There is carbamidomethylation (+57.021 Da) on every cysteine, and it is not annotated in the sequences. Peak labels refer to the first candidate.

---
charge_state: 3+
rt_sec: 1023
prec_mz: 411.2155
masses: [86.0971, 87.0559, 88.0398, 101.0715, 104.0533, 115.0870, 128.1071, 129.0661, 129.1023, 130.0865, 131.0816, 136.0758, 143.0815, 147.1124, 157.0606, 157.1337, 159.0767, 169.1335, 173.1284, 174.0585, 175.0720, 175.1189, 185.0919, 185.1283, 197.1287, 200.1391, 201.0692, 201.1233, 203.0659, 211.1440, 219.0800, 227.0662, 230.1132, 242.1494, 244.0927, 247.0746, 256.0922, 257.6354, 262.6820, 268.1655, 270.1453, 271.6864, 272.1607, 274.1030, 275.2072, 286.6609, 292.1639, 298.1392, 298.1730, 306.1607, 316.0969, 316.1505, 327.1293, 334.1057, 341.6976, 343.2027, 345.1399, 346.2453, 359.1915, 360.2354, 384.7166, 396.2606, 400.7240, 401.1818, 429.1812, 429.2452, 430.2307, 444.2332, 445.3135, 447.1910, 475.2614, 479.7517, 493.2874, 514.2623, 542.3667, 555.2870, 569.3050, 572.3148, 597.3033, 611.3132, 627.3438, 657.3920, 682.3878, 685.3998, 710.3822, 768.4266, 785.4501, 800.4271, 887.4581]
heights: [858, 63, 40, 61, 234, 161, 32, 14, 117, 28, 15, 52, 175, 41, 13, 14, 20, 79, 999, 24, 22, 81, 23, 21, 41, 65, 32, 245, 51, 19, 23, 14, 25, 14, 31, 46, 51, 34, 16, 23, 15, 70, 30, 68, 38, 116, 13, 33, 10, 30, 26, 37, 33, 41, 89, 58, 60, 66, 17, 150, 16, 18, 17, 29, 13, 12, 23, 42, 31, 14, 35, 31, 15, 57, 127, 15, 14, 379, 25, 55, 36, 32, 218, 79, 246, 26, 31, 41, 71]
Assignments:
ion	m/z
imm L/I	86.0971
imm D	88.0398
imm Q	101.0715
imm M	104.0533
y1-H2O	129.1023
y1-NH3	130.0865
y1	147.1124
a2	219.0800
b2	247.0746
int PVA	268.1655
y5++	271.6864
y2	275.2072
int DSL-H2O	298.1392
b3-H2O	316.0969
int DSL	316.1505
b3	334.1057
y3	346.2453
y7-NH3++	384.7166
int PVAK	396.2606
b4-H2O	429.1812
y4	445.3135
b4	447.1910
y9++	493.2874
y5	542.3667
y6	657.3920
y7-NH3	768.4266
y7	785.4501
Best match: MDSLQDPVAKK (99%)
Modifications: none
Explained intensity: 32%
Backbone bonds with an ion: 9 of 10
Source protein: Soluble lytic murein transglycosylase SdpA (sdpA, A0A0H3C7P1)
Organism: Caulobacter vibrioides
Measured neutral mass: 1230.625 Da
Peptide ends: one end was not made by the enzyme
Order not fixed by the main ion series: M1-D2

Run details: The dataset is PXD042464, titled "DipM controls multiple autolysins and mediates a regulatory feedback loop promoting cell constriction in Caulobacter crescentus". Organism(s): Caulobacter vibrioides. Sample conditions: strain: NA1000 derivative; material: cells; extract: anti-FLAG co-immunoprecipitation after formaldehyde crosslinking. For digestion, trypsin was used. Run on Q Exactive Plus, fragmented with HCD.